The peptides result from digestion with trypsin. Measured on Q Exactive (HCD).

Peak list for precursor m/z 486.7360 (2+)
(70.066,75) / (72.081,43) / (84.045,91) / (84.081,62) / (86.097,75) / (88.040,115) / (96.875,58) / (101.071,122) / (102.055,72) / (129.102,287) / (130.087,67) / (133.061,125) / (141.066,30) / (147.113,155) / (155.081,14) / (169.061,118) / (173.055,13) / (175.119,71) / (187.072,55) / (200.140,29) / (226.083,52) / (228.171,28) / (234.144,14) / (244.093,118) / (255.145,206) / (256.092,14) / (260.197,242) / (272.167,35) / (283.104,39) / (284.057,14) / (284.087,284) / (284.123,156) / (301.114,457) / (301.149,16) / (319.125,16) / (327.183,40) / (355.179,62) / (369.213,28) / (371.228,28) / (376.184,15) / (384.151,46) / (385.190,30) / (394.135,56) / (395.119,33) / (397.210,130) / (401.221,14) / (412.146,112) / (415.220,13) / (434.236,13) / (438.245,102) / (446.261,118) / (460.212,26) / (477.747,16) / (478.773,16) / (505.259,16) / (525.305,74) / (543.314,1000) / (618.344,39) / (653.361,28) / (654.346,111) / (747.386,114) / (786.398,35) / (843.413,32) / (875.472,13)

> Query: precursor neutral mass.
From (m/z − 1.00728) × 2 we get 971.457 Da.

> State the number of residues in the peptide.
Its length is 9 residues.

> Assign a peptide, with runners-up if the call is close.
#1 EGDQPGELK (prob. 99%)

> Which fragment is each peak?
70.066  imm. P
84.045  imm. E-H2O
84.081  imm. K-NH3
86.097  imm. L/I
88.040  imm. D
101.071  imm. Q
102.055  a1+
129.102  y1-H2O+
130.087  y1-NH3+
147.113  y1+
155.081  int. PG
169.061  b2-H2O+
173.055  int. GD
187.072  b2+
244.093  int. DQ
260.197  y2+
284.087  b3-H2O+
284.123  int. PGE
301.114  int. GDQ
327.183  y6-H2O++
371.228  y3-H2O+
385.190  y7-NH3++
397.210  int. PGEL
412.146  b4-H2O+
446.261  y4+
525.305  y5-H2O+
543.314  y5+
653.361  y6-H2O+
654.346  y6-NH3+
786.398  y7+
843.413  y8+

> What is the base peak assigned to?
m/z 543.314 is due to y5+, that is, the last 5 residues (PGELK), charge 1+.

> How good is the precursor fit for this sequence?
Calc. m/z 486.7353, error +1.5 ppm.

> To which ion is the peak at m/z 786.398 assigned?
m/z 786.398 = y7+; the last 7 residues (DQPGELK), charge 1+.